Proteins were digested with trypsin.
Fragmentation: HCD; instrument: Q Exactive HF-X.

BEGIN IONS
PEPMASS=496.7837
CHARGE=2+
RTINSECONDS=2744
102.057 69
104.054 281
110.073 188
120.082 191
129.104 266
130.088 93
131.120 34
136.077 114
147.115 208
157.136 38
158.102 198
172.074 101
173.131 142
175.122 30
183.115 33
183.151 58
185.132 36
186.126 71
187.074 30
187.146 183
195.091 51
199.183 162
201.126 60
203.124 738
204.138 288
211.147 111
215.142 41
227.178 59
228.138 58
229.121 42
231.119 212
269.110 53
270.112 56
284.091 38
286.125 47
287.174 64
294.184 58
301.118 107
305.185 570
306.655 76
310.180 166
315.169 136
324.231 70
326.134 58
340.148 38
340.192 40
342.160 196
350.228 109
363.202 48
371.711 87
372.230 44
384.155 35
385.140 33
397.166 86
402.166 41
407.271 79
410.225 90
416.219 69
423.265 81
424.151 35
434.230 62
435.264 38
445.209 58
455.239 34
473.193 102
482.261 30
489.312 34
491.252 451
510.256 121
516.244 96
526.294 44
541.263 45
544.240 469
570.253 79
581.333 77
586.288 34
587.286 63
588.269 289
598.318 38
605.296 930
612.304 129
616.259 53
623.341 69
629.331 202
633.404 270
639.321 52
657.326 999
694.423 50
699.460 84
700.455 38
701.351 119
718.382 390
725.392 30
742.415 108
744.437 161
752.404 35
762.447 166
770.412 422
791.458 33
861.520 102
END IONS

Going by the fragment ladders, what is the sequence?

The neutral mass is 991.553 Da for the 2+ precursor at m/z 496.7837.

From the C-terminus, the y series, with water plus one proton (19.018) as its origin:
y1 147.115: +128.097 = K
y2 310.180: +163.065 = Y
y3 423.265: +113.085 = L/I
y5 633.404: +210.139 = a gap that fits L/I + P (order open)
y6 762.447: +129.043 = E
y7 861.520: +99.073 = V
From the end of the y ladder to the whole peptide (MH+): 131.04 = M

Putting the steps together: MVE[210.139]LYK. This is not a full sequence. Read L as L or I.

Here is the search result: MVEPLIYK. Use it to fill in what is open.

Gap 210.139 -> PL (210.137)
The whole peptide comes to 991.541 Da, against 991.553 measured.

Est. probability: 99%
Fragment assignments: y1 at 147.12, y2 at 310.18, y3 at 423.27, y5 at 633.40, y6 at 762.45, y7 at 861.52, b2 at 231.12, y1-H2O at 129.10, y1-NH3 at 130.09, y6-H2O at 744.44, a2 at 203.12, Imm-E at 102.06, Imm-M at 104.05, Imm-Y at 136.08
Likely interfering peptide: FGHMALIINGETGK, 3+, precursor 496.60. Ions: y2 at 204.14, y3 at 305.19, b3 at 342.16, y4 at 434.23, y5 at 491.25, b5 at 544.24, y6 at 605.30, b6 at 657.33, y7 at 718.38, b7 at 770.41